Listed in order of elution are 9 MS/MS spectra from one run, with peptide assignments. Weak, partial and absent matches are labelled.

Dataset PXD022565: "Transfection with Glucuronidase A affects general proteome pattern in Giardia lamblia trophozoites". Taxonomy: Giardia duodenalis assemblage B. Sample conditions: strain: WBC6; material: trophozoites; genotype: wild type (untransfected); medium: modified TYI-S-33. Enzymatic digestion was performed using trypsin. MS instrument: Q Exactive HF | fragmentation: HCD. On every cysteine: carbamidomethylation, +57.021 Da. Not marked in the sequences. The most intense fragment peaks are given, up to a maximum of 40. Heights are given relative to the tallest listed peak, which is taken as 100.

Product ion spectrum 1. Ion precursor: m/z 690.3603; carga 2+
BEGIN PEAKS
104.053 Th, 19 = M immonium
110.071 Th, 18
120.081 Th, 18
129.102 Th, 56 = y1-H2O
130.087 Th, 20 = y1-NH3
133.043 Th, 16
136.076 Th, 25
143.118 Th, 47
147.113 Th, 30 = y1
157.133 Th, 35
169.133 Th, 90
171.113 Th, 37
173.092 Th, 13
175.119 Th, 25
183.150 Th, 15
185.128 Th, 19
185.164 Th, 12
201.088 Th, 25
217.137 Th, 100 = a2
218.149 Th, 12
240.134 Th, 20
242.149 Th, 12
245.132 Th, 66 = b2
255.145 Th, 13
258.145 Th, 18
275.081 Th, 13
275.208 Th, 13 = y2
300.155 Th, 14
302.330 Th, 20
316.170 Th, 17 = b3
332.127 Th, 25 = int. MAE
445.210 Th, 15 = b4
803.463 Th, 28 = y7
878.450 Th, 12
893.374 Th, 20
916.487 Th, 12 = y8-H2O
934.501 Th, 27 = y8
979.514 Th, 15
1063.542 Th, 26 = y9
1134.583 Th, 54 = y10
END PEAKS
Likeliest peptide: LMAEMINSDVKK at M+1
Confidence: high, 99%
Lower-ranked matches: n/a
Calculated monoisotopic mass: 1377.6996 Da

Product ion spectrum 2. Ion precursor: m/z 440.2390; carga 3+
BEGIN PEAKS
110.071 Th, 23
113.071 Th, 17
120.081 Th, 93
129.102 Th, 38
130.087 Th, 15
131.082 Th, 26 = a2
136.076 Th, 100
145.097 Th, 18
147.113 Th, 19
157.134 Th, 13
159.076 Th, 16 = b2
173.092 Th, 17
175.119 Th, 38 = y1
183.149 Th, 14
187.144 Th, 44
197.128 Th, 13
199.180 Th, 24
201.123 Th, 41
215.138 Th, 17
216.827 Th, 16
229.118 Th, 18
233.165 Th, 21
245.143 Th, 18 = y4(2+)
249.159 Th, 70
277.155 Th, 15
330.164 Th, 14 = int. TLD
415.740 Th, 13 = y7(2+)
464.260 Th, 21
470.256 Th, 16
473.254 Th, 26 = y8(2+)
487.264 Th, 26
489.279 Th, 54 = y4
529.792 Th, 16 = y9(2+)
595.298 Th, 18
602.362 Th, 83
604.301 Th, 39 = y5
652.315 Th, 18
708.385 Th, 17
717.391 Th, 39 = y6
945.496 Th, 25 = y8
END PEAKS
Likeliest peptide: ASTLDILDGKER at M+1
Confidence: high, 99%
Lower-ranked matches: n/a
Calculated monoisotopic mass: 1316.6936 Da

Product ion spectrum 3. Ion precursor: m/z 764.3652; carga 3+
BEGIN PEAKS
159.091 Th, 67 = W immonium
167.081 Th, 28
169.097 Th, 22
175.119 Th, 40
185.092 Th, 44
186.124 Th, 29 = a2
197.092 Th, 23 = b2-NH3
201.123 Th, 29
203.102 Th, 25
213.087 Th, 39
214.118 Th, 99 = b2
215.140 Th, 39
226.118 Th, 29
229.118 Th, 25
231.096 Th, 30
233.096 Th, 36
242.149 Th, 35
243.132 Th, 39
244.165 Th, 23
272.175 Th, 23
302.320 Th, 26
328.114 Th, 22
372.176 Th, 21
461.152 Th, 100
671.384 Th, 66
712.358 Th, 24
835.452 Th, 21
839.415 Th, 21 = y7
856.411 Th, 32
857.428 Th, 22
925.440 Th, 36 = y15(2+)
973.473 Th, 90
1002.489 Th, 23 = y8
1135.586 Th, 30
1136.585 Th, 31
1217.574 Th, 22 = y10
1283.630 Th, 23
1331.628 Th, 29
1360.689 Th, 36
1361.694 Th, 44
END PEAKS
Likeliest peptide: VNVQSMLWN(deam)SQYQYDTGKK at M+1
Confidence: low, 45%
Lower-ranked matches: VNVQ(deam)SMLWNSQYQYDTGKK at M+1 (very low, 25%); none of these (very low, 30%)

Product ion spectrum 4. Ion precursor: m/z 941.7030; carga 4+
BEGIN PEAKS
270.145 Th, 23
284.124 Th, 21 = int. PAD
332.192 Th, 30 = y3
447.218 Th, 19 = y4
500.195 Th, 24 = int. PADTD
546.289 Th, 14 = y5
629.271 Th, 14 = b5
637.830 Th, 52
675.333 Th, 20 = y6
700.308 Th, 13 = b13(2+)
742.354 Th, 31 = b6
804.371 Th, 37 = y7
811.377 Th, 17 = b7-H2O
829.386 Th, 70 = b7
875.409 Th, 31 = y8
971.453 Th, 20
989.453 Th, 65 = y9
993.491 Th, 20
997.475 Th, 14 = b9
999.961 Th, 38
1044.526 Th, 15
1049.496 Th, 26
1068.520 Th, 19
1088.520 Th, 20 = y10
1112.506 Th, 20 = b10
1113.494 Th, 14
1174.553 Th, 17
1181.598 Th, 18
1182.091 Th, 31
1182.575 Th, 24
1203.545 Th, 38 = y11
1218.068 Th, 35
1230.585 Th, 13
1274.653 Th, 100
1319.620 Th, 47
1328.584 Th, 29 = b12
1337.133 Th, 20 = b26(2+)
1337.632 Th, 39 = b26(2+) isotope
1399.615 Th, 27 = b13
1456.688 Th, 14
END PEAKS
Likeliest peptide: DRPEMLSPADTDAPLVLHAGPMGSVDVNAEEVDGQK at M+3
Confidence: fairly high, 90%
Lower-ranked matches: n/a
Calculated monoisotopic mass: 3759.7720 Da

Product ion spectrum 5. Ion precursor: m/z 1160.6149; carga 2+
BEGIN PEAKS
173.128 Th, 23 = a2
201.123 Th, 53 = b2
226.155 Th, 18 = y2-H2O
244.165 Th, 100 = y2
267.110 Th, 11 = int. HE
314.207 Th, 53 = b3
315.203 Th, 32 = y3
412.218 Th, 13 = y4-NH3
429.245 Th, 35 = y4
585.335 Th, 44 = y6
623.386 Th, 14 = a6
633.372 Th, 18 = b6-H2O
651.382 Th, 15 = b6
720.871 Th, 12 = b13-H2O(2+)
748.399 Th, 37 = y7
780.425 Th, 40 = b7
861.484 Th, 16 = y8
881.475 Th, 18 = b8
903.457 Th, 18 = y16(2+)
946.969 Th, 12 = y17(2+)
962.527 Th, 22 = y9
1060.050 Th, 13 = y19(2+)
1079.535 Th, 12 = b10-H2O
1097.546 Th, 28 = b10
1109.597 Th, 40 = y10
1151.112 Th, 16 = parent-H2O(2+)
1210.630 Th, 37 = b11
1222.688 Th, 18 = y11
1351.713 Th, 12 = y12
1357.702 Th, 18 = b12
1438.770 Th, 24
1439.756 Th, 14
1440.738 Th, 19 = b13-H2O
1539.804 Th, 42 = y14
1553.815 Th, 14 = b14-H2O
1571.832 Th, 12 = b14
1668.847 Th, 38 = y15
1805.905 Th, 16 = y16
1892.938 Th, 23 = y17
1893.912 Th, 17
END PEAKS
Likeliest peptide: TVLLSHETSEIFTLYGVNAPK at M+1
Confidence: high, 99%
Lower-ranked matches: n/a
Calculated monoisotopic mass: 2318.2158 Da

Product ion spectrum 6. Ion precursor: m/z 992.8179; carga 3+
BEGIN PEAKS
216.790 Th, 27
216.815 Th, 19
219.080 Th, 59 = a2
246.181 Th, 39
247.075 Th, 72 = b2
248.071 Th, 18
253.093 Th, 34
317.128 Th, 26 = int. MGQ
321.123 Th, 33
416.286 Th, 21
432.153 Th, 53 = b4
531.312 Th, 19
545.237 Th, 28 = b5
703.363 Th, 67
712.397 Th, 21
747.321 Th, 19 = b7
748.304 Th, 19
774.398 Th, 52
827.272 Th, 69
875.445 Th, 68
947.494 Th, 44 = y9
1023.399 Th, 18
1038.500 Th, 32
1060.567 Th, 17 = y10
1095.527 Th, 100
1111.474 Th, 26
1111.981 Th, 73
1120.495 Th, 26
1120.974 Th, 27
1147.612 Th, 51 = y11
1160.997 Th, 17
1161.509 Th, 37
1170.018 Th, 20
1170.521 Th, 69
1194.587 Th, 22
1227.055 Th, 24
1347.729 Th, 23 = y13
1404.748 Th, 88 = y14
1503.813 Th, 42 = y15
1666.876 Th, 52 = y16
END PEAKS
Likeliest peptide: DMGQIAMAYDNVYVGSISLGYSHTAAIK at M+1
Confidence: fairly high, 90%
Lower-ranked matches: n/a
Calculated monoisotopic mass: 2974.4205 Da

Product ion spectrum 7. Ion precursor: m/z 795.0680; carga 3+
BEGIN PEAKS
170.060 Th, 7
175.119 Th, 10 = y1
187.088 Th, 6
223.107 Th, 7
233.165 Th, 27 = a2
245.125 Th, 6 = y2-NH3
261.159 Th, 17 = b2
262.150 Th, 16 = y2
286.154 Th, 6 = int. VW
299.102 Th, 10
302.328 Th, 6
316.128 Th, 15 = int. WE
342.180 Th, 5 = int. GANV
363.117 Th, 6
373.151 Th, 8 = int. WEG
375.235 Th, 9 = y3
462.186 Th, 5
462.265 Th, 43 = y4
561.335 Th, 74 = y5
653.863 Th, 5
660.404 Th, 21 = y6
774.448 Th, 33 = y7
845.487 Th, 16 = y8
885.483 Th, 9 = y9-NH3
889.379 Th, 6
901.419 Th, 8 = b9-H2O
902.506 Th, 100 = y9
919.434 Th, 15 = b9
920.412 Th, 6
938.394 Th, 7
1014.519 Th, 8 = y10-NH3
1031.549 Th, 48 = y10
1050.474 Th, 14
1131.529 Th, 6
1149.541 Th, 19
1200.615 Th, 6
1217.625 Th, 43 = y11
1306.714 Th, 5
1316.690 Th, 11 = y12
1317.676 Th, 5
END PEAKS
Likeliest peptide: FLSSGPVCAM(ox)VWEGANVVSISR at M+1
Confidence: fairly high, 85%
Lower-ranked matches: FLSSGPVCAMVW(ox)EGANVVSISR at M+1 (very low, 5%)
Calculated monoisotopic mass: 2381.1508 Da

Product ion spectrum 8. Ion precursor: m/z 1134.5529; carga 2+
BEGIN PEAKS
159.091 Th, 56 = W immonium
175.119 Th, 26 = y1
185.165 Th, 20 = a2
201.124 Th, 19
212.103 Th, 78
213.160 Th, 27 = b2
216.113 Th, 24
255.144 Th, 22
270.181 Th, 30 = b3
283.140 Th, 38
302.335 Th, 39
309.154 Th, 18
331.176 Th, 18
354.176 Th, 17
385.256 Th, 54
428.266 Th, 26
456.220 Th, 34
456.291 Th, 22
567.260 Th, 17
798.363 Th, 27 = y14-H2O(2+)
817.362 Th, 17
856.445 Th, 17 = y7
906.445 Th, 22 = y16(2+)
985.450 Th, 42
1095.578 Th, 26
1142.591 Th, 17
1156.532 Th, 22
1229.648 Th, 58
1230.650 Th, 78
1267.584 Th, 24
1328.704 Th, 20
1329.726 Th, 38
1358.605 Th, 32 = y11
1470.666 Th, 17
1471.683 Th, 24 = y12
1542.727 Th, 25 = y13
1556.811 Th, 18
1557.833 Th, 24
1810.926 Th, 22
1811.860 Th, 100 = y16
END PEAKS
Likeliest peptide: VLGWPTAALDEEQ(deam)SVYNAFR at M+1
Confidence: very low, 35%
Lower-ranked matches: VLGWPTAALDEEQSVYN(deam)AFR at M+1 (very low, 5%); none of these (low, 60%)

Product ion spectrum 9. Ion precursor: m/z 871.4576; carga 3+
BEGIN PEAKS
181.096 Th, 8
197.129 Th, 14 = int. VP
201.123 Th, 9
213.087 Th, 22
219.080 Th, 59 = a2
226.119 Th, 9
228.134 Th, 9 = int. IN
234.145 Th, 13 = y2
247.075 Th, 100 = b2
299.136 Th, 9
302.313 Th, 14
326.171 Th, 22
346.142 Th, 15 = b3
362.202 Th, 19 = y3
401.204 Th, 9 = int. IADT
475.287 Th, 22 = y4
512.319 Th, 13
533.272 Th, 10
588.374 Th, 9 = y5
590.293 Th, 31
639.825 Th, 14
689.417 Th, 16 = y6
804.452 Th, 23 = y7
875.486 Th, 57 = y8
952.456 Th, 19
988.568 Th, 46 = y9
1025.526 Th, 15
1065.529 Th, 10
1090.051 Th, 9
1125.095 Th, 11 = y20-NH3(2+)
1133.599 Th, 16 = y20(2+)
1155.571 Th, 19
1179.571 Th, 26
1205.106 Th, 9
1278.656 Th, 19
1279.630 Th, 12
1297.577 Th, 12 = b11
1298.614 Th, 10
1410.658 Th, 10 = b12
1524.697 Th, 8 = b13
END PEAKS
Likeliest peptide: DMVPVINHDFELNVIADTILQSK at M+1
Confidence: high, 99%
Lower-ranked matches: n/a
Calculated monoisotopic mass: 2610.3363 Da